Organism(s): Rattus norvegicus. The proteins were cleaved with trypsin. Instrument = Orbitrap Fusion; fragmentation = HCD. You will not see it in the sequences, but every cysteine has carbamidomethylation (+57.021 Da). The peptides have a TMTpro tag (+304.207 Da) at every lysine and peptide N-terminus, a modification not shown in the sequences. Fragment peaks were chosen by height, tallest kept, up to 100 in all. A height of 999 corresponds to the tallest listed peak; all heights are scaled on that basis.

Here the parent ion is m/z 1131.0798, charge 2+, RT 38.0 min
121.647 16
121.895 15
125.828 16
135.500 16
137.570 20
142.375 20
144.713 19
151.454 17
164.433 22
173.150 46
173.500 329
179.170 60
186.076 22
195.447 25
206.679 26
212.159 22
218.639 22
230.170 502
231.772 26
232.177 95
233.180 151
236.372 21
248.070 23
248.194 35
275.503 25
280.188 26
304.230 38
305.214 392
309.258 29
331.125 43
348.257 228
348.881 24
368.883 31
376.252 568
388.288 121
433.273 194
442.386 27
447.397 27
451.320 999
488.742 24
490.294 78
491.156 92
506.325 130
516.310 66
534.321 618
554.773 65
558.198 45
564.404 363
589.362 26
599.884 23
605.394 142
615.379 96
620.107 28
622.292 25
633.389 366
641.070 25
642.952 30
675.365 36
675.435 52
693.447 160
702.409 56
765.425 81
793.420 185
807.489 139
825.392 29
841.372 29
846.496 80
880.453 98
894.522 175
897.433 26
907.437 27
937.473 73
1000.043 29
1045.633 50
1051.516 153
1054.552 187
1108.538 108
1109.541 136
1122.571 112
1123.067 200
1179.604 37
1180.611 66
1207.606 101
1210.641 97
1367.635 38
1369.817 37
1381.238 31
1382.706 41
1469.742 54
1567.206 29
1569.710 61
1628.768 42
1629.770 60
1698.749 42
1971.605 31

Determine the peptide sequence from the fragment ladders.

The precursor's neutral mass is 2260.145 Da, given m/z 1131.0798 and charge 2+.

y ions in order from the C-terminus, measured from water plus a proton (19.018):
y1 451.320: +432.302 = K(+304.21)
y2 564.404: +113.084 = L/I
y3 693.447: +129.043 = E
y4 807.489: +114.042 = N
y5 894.522: +87.033 = S
y6 1054.552: +160.030 = C(+57.02)
y ion 1210.641: +156.089 = a mass that would fit R, or G + V
y ion 1628.768: +418.127 = residues left unassigned
Final y -> MH+: 632.38 = residues left unassigned

For the b series, read from the N-terminus and start from a proton (1.007):
b1 376.252: +375.245 = A with the terminal +304.21
b2 433.273: +57.021 = G
b3 534.321: +101.048 = T
b4 633.389: +99.068 = V
b5 793.420: +160.031 = C(+57.02)
b6 880.453: +87.033 = S
b7 937.473: +57.020 = G
b8 1051.516: +114.043 = N
b9 1108.538: +57.022 = G
b10 1207.606: +99.068 = V
b11 1367.635: +160.029 = C(+57.02)

The matched peptide reads AGTVCSGNGVCSNELK and has a calculated mass of 2260.144 Da. Note that the steps do not separate L from I.

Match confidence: 99%
Ions assigned:
- int CS, 248.070
- tag ion, 305.214
- int SNE, 331.125
- a1+, 348.257
- b1+, 376.252
- b2+, 433.273
- y1+, 451.320
- int CSNE, 491.156
- a3+, 506.325
- b3-H2O+, 516.310
- b3+, 534.321
- y2+, 564.404
- a4+, 605.394
- b4-H2O+, 615.379
- b4+, 633.389
- y3-H2O+, 675.435
- y3+, 693.447
- a5+, 765.425
- b5+, 793.420
- y4+, 807.489
- b6+, 880.453
- y5+, 894.522
- b7+, 937.473
- b8+, 1051.516
- y6+, 1054.552
- b9+, 1108.538
- b9+ isotope, 1109.541
- precursor-NH3++, 1122.571
- precursor-NH3++ isotope, 1123.067
- a10+, 1179.604
- b10+, 1207.606
- y8+, 1210.641
- b11+, 1367.635
- y12+, 1628.768
- y12+ isotope, 1629.770